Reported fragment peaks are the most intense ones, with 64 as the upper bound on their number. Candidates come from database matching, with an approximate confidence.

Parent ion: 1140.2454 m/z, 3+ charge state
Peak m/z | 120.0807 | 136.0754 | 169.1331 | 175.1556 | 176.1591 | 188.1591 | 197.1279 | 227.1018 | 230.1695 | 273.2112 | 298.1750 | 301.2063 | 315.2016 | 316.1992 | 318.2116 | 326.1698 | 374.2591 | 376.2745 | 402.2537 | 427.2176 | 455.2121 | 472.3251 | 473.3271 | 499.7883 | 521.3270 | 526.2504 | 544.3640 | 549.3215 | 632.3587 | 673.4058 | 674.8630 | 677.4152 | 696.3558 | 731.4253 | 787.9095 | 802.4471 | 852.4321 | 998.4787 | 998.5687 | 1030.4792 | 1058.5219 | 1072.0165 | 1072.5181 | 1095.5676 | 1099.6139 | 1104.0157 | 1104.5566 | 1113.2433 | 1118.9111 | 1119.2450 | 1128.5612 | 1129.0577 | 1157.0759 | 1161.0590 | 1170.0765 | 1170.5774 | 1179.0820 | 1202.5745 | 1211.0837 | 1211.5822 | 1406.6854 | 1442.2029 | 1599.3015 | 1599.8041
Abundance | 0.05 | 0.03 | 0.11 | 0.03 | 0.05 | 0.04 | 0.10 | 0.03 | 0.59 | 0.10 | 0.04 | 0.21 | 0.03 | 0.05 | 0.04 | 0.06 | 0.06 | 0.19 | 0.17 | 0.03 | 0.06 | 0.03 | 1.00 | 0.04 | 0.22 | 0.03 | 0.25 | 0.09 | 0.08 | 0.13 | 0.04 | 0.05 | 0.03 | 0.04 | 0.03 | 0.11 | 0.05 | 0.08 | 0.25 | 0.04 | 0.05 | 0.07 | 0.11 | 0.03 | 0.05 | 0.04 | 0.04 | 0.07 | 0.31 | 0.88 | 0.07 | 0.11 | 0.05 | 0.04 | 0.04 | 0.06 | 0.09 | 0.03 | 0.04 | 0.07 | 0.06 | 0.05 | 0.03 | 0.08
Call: (tmt)-ATFM(ox)VGSYGPRPEEYEFLTPVEEAPK(tmt)
Posterior probability: 0.99
Mods: a TMT 6/10/11-plex tag on the N-terminus, oxidation on M4 and a TMT 6/10/11-plex tag on K26 | Calculated monoisotopic mass: 3417.7208 Da | Precursor error: -1.9 ppm | Measured neutral mass: 3417.714 Da
Assigned peaks: y2 473.3271; parent-CH4SO+++ isotope 1119.2450; cleaved tag 230.1695; parent-CH4SO+++ 1118.9111; y7 998.5687; y3 544.3640; a3 521.3270; b1 301.2063; y1 376.2745; b2 402.2537; y4 673.4058; int PV-CO 169.1331; y5 802.4471; a1 273.2112; int PV 197.1279; b3 549.3215; b4-CH4SO 632.3587; b19++ isotope 1211.5822; int PVE 326.1698; a2 374.2591; int PVEE 455.2121; F immonium 120.0807; y8 1099.6139; int TPV 298.1750; b5-CH4SO 731.4253; b16++ 1030.4792; b19++ 1211.0837; y7++ 499.7883; b17++ 1104.0157; Y immonium 136.0754; b9-CH4SO 1095.5676; b19-NH3++ 1202.5745; b4 696.3558; int TPVE 427.2176; int PE 227.1018; int PVEEA 526.2504

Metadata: Sample origin: Mus musculus. Experimental condition: material: CD4+ T cell blasts; extract: streptavidin affinity purification; mixed: p110δ-AviTag vs control pull-down, unstimulated vs TCR-stimulated. Proteins were proteolysed with trypsin. The peptide ions were fragmented by HCD; the mass spectrometer was Q Exactive Plus.